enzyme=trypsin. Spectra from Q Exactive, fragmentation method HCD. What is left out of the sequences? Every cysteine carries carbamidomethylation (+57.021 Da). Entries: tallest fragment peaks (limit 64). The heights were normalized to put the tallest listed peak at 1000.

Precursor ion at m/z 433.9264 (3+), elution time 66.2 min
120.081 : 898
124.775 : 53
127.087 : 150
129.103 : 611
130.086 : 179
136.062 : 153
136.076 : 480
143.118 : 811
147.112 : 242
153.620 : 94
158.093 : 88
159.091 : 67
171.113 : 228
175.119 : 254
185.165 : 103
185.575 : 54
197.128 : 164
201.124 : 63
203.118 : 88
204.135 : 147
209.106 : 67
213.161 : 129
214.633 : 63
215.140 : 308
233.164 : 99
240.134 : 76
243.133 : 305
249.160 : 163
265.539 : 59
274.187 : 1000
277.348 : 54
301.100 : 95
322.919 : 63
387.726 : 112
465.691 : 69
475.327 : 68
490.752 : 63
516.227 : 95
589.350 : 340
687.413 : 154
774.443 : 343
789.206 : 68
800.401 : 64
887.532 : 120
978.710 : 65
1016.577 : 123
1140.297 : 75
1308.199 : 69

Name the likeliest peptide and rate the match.
AVLELSGLKDVR
ID confidence: very strong
Other contenders: nothing close

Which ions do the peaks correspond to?
- 143.118: a2
- 158.093: y1-NH3
- 171.113: b2
- 175.119: y1
- 274.187: y2
- 387.726: y7^2+
- 687.413: y6
- 774.443: y7
- 887.532: y8
- 1016.577: y9

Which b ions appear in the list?
b2.

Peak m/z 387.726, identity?
Identity of m/z 387.726: y7^2+ - the last 7 residues (SGLKDVR), charge 2+.

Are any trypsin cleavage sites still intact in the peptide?
Cleavage did not occur after K9; the total is 1.

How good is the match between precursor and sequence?
The calculated m/z comes out at 433.9259, for an error of +1.2 ppm.